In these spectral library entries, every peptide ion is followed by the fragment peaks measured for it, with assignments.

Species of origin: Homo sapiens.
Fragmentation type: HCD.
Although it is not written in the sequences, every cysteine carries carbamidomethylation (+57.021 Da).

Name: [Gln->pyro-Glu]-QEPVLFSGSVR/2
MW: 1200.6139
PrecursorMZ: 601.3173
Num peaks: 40
120.081 12 imm. F
159.076 15
169.133 71 internal-PV-CO
175.119 18 y1
187.071 20
197.128 23 internal-PV
201.123 5
244.092 14
249.123 9
277.118 14
299.135 5
310.213 8 internal-PVL
327.129 29
338.134 34 b3
345.141 17
409.208 38 a4
412.218 7
418.240 15 y4
437.202 61 b4
440.212 12
481.278 12 y9^2
501.314 9
505.272 86 y5
550.287 12 b5
551.332 20
552.333 34
614.397 6
652.340 100 y6
671.419 51
742.456 80
752.355 6
765.424 73 y7
809.466 6
810.471 8
855.539 26
857.555 7
861.428 6
864.493 11 y8
923.552 7
1013.614 8
Chance of being right: 90%